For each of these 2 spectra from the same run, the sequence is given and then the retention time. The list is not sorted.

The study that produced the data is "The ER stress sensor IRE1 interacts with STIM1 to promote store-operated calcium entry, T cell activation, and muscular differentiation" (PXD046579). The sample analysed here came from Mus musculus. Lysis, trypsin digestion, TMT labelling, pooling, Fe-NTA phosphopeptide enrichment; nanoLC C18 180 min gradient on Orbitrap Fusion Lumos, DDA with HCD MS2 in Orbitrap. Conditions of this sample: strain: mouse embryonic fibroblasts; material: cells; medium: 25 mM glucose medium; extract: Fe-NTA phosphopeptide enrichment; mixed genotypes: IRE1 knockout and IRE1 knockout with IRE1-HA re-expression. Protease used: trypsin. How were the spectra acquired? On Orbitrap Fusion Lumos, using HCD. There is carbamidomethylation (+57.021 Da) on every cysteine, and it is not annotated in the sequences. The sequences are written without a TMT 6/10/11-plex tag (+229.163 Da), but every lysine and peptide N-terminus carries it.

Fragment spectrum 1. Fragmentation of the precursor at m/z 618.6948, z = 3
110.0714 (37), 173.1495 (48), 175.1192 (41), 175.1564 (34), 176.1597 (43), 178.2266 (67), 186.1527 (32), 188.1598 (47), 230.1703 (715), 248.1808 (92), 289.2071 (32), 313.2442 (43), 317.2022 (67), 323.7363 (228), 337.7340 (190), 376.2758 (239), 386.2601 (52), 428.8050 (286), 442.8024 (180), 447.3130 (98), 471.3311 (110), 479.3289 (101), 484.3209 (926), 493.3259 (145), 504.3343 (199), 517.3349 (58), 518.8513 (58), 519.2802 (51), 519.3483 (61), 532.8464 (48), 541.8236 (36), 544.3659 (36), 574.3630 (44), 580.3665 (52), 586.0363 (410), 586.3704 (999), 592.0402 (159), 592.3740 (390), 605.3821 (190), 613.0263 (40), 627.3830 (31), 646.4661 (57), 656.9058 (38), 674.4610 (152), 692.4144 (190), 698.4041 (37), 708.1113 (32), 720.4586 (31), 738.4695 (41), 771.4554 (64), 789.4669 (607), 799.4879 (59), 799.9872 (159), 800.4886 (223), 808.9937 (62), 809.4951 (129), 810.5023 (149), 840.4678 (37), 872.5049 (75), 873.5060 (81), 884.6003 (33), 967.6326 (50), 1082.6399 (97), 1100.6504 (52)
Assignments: 376.2758 = y1 +K | 447.3130 = y2 +A | 504.3343 = y3 +G | 605.3821 = y4 +T | 692.4144 = y5 +S | 789.4669 = y6 +P | 317.2022 = b1 +S | 674.4610 = b2 +K | 337.7340 = b2^2 | 386.2601 = b3^2 +P | 884.6003 = b4 +L | 442.8024 = b4^2 | 771.4554 = y6-H2O | 872.5049 = y7-H3PO4 | 1082.6399 = y9-H3PO4 | 541.8236 = y9-H3PO4^2 | 720.4586 = y10-H3PO4^2 | 967.6326 = b5-H3PO4 | 484.3209 = b5-H3PO4^2 | 532.8464 = b6-H3PO4^2 | 289.2071 = a1 | 646.4661 = a2 | 586.0363 = prec-H3PO4^3 | 230.1703 = whole tag | 873.5060 = y7-H3PO4+i
Hits:
1. SKPLT(ph)PSTGAK: 99%
tR = 87.6 min

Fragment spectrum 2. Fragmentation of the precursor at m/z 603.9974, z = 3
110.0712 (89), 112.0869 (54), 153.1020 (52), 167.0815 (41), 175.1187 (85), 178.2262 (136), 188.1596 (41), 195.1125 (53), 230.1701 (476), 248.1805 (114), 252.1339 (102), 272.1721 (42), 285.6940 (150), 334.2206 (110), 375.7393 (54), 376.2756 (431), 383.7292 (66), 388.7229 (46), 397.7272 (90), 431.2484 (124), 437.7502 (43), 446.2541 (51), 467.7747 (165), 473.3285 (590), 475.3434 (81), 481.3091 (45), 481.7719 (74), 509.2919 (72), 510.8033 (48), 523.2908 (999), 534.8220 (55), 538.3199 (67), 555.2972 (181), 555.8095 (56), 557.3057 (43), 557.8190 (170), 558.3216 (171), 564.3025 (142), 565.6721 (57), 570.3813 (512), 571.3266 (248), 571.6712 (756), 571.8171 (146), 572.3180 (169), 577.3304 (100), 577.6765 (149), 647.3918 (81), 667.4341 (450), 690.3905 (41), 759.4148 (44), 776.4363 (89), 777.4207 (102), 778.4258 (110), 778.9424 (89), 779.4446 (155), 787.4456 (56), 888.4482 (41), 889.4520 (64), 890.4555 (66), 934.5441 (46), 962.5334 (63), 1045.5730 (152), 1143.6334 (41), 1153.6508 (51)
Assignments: 376.2756 = y1 +K | 473.3285 = y2 +P | 570.3813 = y3 +P | 285.6940 = y3^2 | 667.4341 = y4 +P | 334.2206 = y4^2 | 397.7272 = b5^2 | 446.2541 = b6^2 +P | 962.5334 = b7 +A | 481.7719 = b7^2 | 375.7393 = y5-H3PO4^2 | 690.3905 = b4-NH3 | 776.4363 = b5-H2O | 777.4207 = b5-NH3 | 388.7229 = b5-H2O^2 | 1045.5730 = b8-H3PO4 | 523.2908 = b8-H3PO4^2 | 571.8171 = b9-H3PO4^2 | 934.5441 = a7 | 195.1125 = internal PP | 110.0712 = Imm-H | 112.0869 = Imm-R-NH3 | 230.1701 = whole tag | 572.3180 = b9-H3PO4^2+i
Hits:
1. HRPSSPAT(ph)PPPK: 99%
tR = 42.8 min